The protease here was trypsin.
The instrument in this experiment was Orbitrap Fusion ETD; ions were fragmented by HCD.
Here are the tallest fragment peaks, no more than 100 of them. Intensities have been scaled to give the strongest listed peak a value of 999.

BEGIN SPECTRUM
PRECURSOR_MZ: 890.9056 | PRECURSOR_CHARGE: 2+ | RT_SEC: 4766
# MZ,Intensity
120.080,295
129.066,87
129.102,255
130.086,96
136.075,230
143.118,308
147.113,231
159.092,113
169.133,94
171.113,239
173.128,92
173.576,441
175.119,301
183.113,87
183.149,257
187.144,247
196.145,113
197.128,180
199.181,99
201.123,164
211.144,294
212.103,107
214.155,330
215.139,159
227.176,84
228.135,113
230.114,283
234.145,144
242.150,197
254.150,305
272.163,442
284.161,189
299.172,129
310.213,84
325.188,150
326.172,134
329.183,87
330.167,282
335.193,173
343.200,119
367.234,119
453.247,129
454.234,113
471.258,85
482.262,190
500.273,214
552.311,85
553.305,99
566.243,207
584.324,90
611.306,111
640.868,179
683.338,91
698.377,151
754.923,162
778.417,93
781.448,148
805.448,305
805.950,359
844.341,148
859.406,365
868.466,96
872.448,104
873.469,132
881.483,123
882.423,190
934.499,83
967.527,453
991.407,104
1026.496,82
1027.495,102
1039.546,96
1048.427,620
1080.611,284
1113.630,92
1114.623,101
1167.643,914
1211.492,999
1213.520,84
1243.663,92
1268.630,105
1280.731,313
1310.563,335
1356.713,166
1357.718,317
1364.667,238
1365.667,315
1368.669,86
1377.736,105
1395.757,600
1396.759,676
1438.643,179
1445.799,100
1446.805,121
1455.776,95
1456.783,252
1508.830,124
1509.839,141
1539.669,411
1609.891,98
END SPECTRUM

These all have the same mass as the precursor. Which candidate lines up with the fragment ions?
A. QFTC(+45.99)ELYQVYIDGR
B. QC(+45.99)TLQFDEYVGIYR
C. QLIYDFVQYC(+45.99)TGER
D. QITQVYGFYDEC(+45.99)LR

Choice D (QITQVYGFYDEC(+45.99)LR). Per candidate, the matched b and y ions number 1 for A, 1 for B, 3 for C and 11 for D.

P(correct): 99%
Ion assignments: 1211.492 y9 | 1048.427 y8 | 1539.669 y12 | 1310.563 y10 | 214.155 a2 | 175.119 y1 | 120.080 imm. F | 136.075 imm. Y | 566.243 y4 | 242.150 b2 | 325.188 b3-H2O | 844.341 y6 | 326.172 b3-NH3 | 453.247 b4-H2O | 343.200 b3 | 454.234 b4-NH3 | 991.407 y7 | 553.305 b5-NH3 | 329.183 internal TQV | 471.258 b4 | 552.311 b5-H2O